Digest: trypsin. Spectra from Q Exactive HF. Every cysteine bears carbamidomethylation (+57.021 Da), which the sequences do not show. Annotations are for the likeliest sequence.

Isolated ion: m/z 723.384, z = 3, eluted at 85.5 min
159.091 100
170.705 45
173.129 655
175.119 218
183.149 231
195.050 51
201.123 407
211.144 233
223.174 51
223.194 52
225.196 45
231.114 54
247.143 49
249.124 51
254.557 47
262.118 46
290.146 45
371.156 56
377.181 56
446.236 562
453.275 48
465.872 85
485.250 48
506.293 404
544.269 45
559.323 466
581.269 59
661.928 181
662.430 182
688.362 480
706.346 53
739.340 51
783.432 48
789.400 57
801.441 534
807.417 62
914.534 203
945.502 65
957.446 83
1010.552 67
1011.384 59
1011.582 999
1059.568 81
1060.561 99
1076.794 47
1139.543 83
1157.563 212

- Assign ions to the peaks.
  175.119  y1
290.146  y2
446.236  y4
559.323  y5
688.362  y6
801.441  y7
914.534  y8
1011.582  y9
506.293  y9^2+
201.123  b2
1157.563  b10
783.432  y7-H2O
1139.543  b10-H2O
173.129  a2
183.149  internal-PL-CO
211.144  internal-PL
231.114  internal-FT-H2O
247.143  internal-VF
249.124  internal-FT
262.118  internal-FN
377.181  internal-FTQ

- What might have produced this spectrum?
  #1 TVFTQFTFNAPLLEIGVDR	almost certain, 99%

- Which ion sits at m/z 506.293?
  m/z 506.293 is assigned as y9^2+, that is, the last 9 residues (PLLEIGVDR), charge 2+.

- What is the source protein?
  Cation or drug efflux system protein (slr0369, Q55584), residues 722 to 740.

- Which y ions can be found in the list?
  y1, y2, y4, y5, y6, y7, y8 and y9.